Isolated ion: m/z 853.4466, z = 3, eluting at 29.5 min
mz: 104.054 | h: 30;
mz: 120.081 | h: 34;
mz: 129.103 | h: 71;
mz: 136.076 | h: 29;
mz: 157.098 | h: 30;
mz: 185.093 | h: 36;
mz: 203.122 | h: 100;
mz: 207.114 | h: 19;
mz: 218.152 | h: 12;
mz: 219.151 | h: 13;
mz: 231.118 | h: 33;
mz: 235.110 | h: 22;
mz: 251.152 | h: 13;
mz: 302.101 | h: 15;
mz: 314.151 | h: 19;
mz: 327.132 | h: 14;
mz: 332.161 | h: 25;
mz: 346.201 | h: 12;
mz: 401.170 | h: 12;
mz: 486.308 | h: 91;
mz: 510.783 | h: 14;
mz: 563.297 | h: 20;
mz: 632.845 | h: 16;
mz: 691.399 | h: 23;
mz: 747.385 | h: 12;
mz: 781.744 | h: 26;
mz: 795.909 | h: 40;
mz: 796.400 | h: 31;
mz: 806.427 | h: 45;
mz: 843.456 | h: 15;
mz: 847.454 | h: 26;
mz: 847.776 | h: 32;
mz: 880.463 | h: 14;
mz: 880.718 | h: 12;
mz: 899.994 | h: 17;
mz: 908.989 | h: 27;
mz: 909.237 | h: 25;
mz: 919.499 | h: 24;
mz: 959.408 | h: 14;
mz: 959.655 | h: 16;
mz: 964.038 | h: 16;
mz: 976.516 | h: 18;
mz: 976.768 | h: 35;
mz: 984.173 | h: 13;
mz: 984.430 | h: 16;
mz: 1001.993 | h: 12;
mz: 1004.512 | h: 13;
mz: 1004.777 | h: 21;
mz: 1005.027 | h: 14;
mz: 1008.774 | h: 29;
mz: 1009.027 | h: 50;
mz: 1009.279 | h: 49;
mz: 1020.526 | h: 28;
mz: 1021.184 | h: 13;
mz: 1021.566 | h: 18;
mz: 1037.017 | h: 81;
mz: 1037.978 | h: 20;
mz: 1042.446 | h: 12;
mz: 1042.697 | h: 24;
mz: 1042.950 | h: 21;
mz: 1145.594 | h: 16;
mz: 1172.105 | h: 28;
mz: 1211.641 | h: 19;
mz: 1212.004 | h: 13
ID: SKGDEDKLSNALTRLAEEDPTIR - strong
Elemental formula: C106H180N32O41
Theoretical neutral mass: 2557.2984 Da
Error: +7.7 ppm
Share of listed intensity explained: 23%
Backbone bonds with an ion: 6 of 22
Source protein: Elongation factor G (DEACI_2069, A0A8S0VWZ4)
Location: 394-416
Taxon: Acididesulfobacillus acetoxydans
Neutral mass: 2557.318 Da
Residues the ladder does not order: S1-K2, G3-E5, S9-D19, P20-R23
Peak annotations:
302.101	internal GDE
486.308	y4
781.744	y21^3+
806.427	b15-NH3^2+
843.456	y15^2+
847.776	precursor-NH3^3+
899.994	y16^2+
964.038	y17^2+
1021.566	y18^2+
1037.017	b19^2+
1172.105	y21^2+

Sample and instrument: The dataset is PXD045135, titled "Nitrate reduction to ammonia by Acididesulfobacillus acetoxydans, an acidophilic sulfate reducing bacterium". The sample was sourced from Acididesulfobacillus acetoxydans. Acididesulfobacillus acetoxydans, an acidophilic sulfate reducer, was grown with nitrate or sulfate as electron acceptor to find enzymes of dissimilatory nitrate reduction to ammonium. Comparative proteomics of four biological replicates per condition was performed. Sample conditions: strain: DSM 29876; material: cells; medium: anoxic basal medium with glycerol and yeast extract; time: mid-exponential phase; treatment: sulfate as electron acceptor (20 mM sulfate). Digestion enzyme: trypsin. The measurements used Orbitrap Exploris 480 as the mass spectrometer and HCD for fragmentation.